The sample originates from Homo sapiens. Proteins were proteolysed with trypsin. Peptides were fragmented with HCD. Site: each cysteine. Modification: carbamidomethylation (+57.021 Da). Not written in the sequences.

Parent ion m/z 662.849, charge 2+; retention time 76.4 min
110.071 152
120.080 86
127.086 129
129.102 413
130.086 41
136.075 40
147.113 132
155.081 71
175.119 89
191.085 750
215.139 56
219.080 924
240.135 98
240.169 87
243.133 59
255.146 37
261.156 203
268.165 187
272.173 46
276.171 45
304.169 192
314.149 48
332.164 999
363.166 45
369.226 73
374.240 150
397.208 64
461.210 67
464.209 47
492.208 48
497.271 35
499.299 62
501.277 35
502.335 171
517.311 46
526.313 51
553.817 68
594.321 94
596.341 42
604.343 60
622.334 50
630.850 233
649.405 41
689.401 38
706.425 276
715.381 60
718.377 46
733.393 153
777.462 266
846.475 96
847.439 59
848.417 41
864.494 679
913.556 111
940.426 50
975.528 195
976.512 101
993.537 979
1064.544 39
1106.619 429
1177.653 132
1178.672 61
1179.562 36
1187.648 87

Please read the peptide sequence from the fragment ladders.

Precursor: m/z 662.849; charge: 2+; neutral mass: 1323.683 Da.

y ions read from the C-terminal end; the starting point is water plus a proton (19.018):
y1 147.113: +128.095 = K
y2 261.156: +114.043 = N
y3 374.240: +113.084 = L/I
y4 502.335: +128.095 = K
y5 649.405: +147.070 = F
y6 706.425: +57.020 = G
y7 777.462: +71.037 = A
y8 864.494: +87.032 = S
y9 993.537: +129.043 = E
y10 1106.619: +113.082 = L/I
y11 1177.653: +71.034 = A
How far from the last y ion to MH+? 147.04 = M(+15.99)

b ions: N-terminus first, starting mass one proton (1.007):
b2 219.080: +218.073 = a gap, perhaps A + M(+15.99), or M + S
b3 332.164: +113.084 = L/I
b4 461.210: +129.046 = E
b? 1064.544: +603.334 = an open gap
(MH+ - H2O) less the final b ion: 242.14 = a gap, perhaps E + L/I, or K + N

The peptide that matches is M[+15.9949]AIESAGFKLNK, with a calculated mass of 1323.686 Da. The mass differences alone cannot distinguish L from I.

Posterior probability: 99%
Explained peaks:
- 120.080: imm. F
- 129.102: y1-H2O
- 130.086: y1-NH3
- 147.113: y1
- 155.081: b2-CH4SO
- 191.085: a2
- 215.139: internal IE-CO
- 219.080: b2
- 243.133: internal IE
- 261.156: y2
- 268.165: b3-CH4SO
- 276.171: internal FK
- 304.169: a3
- 332.164: b3
- 363.166: internal SAGF
- 374.240: y3
- 397.208: b4-CH4SO
- 461.210: b4
- 497.271: y9(2+)
- 502.335: y4
- 553.817: y10(2+)
- 630.850: prec-CH4SO(2+)
- 649.405: y5
- 689.401: y6-NH3
- 706.425: y6
- 777.462: y7
- 846.475: y8-H2O
- 864.494: y8
- 975.528: y9-H2O
- 976.512: y9-NH3
- 993.537: y9
- 1064.544: b10
- 1106.619: y10
- 1177.653: y11